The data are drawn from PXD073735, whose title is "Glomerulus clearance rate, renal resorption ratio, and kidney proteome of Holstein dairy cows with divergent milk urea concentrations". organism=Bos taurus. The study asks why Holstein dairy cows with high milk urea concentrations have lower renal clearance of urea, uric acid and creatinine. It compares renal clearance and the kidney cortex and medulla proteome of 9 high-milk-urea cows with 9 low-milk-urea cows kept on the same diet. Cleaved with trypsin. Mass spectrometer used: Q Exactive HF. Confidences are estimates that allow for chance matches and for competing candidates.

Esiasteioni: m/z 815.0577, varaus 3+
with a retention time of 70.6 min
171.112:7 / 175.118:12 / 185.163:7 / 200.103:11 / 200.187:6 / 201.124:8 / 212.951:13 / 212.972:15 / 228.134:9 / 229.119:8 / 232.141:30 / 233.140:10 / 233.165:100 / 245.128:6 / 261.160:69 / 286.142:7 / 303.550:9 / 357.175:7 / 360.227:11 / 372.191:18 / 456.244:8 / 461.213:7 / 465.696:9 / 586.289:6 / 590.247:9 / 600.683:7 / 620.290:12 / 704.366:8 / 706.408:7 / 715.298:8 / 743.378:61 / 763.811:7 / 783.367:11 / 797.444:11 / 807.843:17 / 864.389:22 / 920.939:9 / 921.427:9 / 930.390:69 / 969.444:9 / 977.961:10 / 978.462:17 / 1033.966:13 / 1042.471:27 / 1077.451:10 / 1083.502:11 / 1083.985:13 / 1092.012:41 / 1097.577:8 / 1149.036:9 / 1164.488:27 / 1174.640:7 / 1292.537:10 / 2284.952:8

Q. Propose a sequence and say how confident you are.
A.
#1 FLVENILANHQSFPNEENDGR (very strong)

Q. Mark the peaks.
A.
y1 175.118
y2 232.141
y4 461.213
y5 590.247
y8 930.390
y8^2 465.696
y9 1077.451
y10 1164.488
y11 1292.537
y12^2 715.298
y14^2 807.843
y15^2 864.389
y16^2 920.939
y17^2 977.961
y18^2 1042.471
y19^2 1092.012
b2 261.160
b3 360.227
y13-17^2 763.811
y17-17^2 969.444
y18-17^2 1033.966
y19-17^2 1083.502
b5-17 586.289
a2 233.165
internal VE-28 201.124
internal NI 228.134
internal VE 229.119
internal FP 245.128
internal ENI 357.175
internal LVEN 456.244
y17^2 M+1 978.462